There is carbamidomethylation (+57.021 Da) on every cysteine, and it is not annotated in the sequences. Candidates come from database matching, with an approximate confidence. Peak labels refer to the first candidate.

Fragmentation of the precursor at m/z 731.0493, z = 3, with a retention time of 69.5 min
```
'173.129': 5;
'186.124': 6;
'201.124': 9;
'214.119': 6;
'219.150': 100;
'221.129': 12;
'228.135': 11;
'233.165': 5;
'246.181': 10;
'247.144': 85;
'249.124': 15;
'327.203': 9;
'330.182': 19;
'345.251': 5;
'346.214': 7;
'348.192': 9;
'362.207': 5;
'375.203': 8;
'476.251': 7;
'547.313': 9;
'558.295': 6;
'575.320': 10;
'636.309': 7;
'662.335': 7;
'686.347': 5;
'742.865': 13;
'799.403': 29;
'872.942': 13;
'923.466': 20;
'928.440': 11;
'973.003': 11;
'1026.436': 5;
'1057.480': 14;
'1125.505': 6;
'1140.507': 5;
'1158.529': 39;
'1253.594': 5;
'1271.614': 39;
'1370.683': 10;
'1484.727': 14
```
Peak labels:
| m/z | ion |
|---|---|
| 219.150 | a2 |
| 247.144 | b2 |
| 1271.614 | y11 |
| 1158.529 | y10 |
| 799.403 | y7 |
| 923.466 | y16++ |
| 330.182 | int(FVT-H2O) |
| 249.124 | int(TF) |
| 1484.727 | y13 |
| 1057.480 | y9 |
| 872.942 | y15++ |
| 742.865 | y13++ |
| 221.129 | int(TF-CO) |
| 928.440 | y8 |
| 228.135 | int(LN) |
| 973.003 | y17++ |
| 1370.683 | y12 |
| 246.181 | y2 |
| 201.124 | int(VT) |
| 327.203 | int(LNV) |
| 348.192 | int(FVT) |
| 547.313 | y5 |
| 375.203 | int(FLN) |
| 346.214 | b3 |
| 636.309 | y11++ |
| 476.251 | int(TFLN) |
| 662.335 | y6 |
| 186.124 | int(NV-CO) |
| 214.119 | int(NV) |
| 173.129 | y3++ |
| 1253.594 | y11-H2O |
| 362.207 | int(TFL) |
| 345.251 | y3 |
Sequences that fit:
1. VFVTFLNVLTEEHDSDVVK: confident
Modified residues: none; Elemental formula: C100H155N23O32; Calculated monoisotopic mass: 2190.1208 Da; Mass error: +2.4 ppm; Intensity explained: 93%; Source protein: Ribosome-binding factor A (rbfA, Q7MYY8); Protein positions: 51-69; Observed mass: 2190.126 Da

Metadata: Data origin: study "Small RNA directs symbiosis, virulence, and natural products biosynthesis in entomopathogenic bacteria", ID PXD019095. The sample was sourced from Photorhabdus laumondii. enzyme=trypsin. For these measurements the instrument was Q Exactive.